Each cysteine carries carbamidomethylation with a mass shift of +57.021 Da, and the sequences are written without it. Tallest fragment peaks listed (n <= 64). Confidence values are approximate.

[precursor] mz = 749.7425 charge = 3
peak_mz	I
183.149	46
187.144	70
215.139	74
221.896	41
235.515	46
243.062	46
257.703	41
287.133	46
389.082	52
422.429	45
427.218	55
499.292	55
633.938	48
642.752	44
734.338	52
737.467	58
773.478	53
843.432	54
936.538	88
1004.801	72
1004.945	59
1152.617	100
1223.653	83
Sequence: TIGAGVPSLEVASEYIETLGLK
P(correct): 90%
Mods: none
Calculated mass: 2246.2046 Da
Mass error: +0.5 ppm
Protein: Fatty acid synthase subunit beta (FAS1, P07149)
Protein positions: 680-701
Neutral mass: 2246.206 Da
Termini: one end was not made by the enzyme
Assigned peaks: 1152.617: y10; 936.538: y8; 1223.653: y11; 215.139: b2; 187.144: a2; 427.218: int PSLE; 499.292: b6; 773.478: y7

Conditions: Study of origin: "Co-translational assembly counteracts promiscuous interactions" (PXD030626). Organism of origin: Saccharomyces cerevisiae. Recorded for this sample: material: affinity pull-down eluate. Digestion enzyme: trypsin. Acquired on Orbitrap Fusion Lumos. Fragment m/z values are singly charged equivalents where a charge could be assigned, and as recorded otherwise.